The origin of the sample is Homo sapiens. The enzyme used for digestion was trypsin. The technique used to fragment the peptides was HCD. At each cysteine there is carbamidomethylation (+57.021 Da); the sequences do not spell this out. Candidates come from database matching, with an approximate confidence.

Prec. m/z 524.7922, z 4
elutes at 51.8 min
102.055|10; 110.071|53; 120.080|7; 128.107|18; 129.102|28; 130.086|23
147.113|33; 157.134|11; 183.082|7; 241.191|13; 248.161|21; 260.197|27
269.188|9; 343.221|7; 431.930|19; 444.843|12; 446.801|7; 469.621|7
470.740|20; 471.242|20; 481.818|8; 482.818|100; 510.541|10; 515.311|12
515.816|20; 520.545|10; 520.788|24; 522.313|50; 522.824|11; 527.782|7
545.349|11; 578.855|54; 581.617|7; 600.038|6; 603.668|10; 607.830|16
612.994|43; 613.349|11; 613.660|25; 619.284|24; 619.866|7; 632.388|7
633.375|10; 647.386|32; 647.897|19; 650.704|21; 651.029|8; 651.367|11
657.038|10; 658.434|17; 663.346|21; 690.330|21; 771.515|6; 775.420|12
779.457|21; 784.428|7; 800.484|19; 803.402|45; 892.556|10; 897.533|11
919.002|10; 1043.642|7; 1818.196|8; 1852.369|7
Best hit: [Acetyl]-RYQEALHLGSQLLRELK, 99%
Modifications: acetylation on the N-terminus
Precursor error: -6.7 ppm
Bond coverage: 10 of 16
Source protein: 26S proteasome non-ATPase regulatory subunit 11 (PSMD11, O00231)
Position in protein: 142-158
Organism: Homo sapiens
Peak annotations:
147.113,y1+
260.197,y2+
545.349,y4+
658.434,y5+
771.515,y6+
522.313,y9++
578.855,y10++
647.386,y11++
431.930,y11+++
469.621,y12+++
619.284,b4+
690.330,b5+
803.402,b6+
470.740,b7++
663.346,b11++
919.002,b15++
612.994,b15+++
129.102,y1-H2O+
130.086,y1-NH3+
520.545,precursor-NH3++++
102.055,imm(E)
110.071,imm(H)
471.242,b7++ 13C